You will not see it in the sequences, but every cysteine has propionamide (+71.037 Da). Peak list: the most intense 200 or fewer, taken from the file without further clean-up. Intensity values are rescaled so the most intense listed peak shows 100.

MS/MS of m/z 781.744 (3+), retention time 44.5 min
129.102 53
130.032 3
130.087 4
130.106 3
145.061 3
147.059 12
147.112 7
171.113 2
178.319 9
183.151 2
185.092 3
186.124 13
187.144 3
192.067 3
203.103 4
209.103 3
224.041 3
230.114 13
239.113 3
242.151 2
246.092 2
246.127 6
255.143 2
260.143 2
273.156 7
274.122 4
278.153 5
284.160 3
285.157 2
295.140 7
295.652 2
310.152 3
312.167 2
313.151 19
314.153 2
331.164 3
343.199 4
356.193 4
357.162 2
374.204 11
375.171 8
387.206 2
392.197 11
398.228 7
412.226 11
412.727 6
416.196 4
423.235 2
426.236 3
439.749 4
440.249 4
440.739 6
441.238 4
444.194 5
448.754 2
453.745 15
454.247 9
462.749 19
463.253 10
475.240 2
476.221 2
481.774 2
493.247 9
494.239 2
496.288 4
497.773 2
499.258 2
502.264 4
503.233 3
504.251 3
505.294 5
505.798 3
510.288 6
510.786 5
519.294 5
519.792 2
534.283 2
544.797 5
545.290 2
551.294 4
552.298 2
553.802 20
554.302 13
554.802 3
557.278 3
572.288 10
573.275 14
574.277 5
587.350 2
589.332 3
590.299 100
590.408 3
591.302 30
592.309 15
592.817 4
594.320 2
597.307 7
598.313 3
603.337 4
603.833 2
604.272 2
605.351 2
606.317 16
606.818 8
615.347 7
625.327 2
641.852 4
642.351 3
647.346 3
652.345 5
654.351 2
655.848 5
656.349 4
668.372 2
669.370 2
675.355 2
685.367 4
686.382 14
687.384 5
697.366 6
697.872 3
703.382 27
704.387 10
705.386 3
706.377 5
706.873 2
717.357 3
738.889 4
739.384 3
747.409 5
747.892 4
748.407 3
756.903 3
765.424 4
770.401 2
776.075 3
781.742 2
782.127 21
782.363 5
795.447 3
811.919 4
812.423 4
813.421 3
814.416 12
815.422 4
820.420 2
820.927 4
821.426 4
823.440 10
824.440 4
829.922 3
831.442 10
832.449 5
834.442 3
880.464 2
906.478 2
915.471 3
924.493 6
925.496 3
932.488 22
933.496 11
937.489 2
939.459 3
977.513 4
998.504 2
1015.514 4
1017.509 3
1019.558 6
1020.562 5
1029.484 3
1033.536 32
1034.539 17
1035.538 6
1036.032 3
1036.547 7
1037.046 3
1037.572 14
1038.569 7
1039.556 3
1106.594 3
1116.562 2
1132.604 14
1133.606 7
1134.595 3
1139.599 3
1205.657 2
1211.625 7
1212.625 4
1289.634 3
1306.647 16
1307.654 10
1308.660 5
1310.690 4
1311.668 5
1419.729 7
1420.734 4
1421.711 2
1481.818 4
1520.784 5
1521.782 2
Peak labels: y1 = 147.112; y2 = 278.153; y3 = 392.197; y4 = 493.247; y5 = 590.299; y5²⁺ = 295.652; y6 = 703.382; y7 = 831.442; y8 = 932.488; y9 = 1033.536; y10 = 1132.604; y11 = 1306.647; y12 = 1419.729; y13 = 1520.784; b2 = 145.061; b3 = 273.156; b4 = 374.204; b5 = 502.264; b6 = 615.347; b7 = 686.382; b8 = 823.440; b8²⁺ = 412.226; b9 = 924.493; b9²⁺ = 462.749; b10 = 1037.572; b10²⁺ = 519.294; b11 = 1211.625; b11²⁺ = 606.317; b12 = 1310.690; b12²⁺ = 655.848; b13²⁺ = 706.377; b14²⁺ = 756.903; b15²⁺ = 820.927; y1-H2O = 129.102; y1-NH3 = 130.087; y2-H2O = 260.143; y3-NH3 = 375.171; y4-H2O = 475.240; y4-NH3 = 476.221; y5-H2O = 572.288; y5-NH3 = 573.275; y6-H2O = 685.367; y7-NH3 = 814.416; y8-NH3 = 915.471; y11-NH3 = 1289.634; y14-H2O²⁺ = 820.420; b3-H2O = 255.143; b4-H2O = 356.193; b7-H2O = 668.372; b9-H2O = 906.478; b9-H2O²⁺ = 453.745; b10-H2O = 1019.558; b10-H2O²⁺ = 510.288; b11-H2O²⁺ = 597.307; b13-H2O²⁺ = 697.366; b14-H2O²⁺ = 747.892; b15-H2O²⁺ = 811.919; a6 = 587.350; a8 = 795.447; prec-NH3³⁺ = 776.075; prec³⁺ = 781.742; internal-TT-H2O = 185.092; internal-GK = 186.124; internal-TT = 203.103; internal-AH = 209.103; internal-TQ = 230.114; internal-HT = 239.113; internal-QL = 242.151; internal-NM = 246.092; internal-CV-CO = 246.127; internal-CV = 274.122; internal-PTN-H2O = 295.140; internal-AHT = 310.152; internal-PTN = 313.151; internal-TTQ = 331.164; internal-TQL = 343.199; internal-LCV = 387.206; internal-LAHT = 423.235; internal-LPTN = 426.236; internal-TQLP = 440.249; internal-PTNM = 444.194; y1-H2O+i = 130.106; internal-PTN+i = 314.153; b8²⁺+i = 412.727; b9-H2O²⁺+i = 454.247; b9²⁺+i = 463.253; b10-H2O²⁺+i = 510.786; b10²⁺+i = 519.792; y5-NH3+i = 574.277; y5+i = 591.302; y5+2i = 592.309; b11²⁺+i = 606.818; b12²⁺+i = 656.349; b7-H2O+i = 669.370; b7+i = 687.384; b13-H2O²⁺+i = 697.872; y6+i = 704.387; y6+2i = 705.386; b13²⁺+i = 706.873; b15-H2O²⁺+i = 812.423; y7-NH3+i = 815.422; b15²⁺+i = 821.426; b8+i = 824.440; y7+i = 832.449; b9+i = 925.496; y8+i = 933.496; b10-H2O+i = 1020.562; y9+i = 1034.539; y9+2i = 1035.538; y9+3i = 1036.547; b10+i = 1038.569; y10+i = 1133.606; b11+i = 1212.625; y11+i = 1307.654; y11+2i = 1308.660; y12+i = 1420.734; y13+i = 1521.782
Candidate sequences:
1) SGKTQLAHTLCVTTQLPTNMK, probability 99%
Mods: only the fixed ones
Elemental formula: C99H171N29O32S2
Explained intensity: 75%
Backbone bonds with an ion: 19 of 20
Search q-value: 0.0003
Observed mass: 2342.210 Da
Order not shown by the fragments: S1-G2

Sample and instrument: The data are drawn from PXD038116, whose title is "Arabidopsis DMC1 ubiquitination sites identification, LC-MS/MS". The sample: organism: Arabidopsis thaliana; material: recombinant DMC1 protein purified from Escherichia coli; treatment: in vitro ubiquitination assay. Enzyme used for proteolysis: trypsin. MS instrument: Orbitrap Fusion Lumos.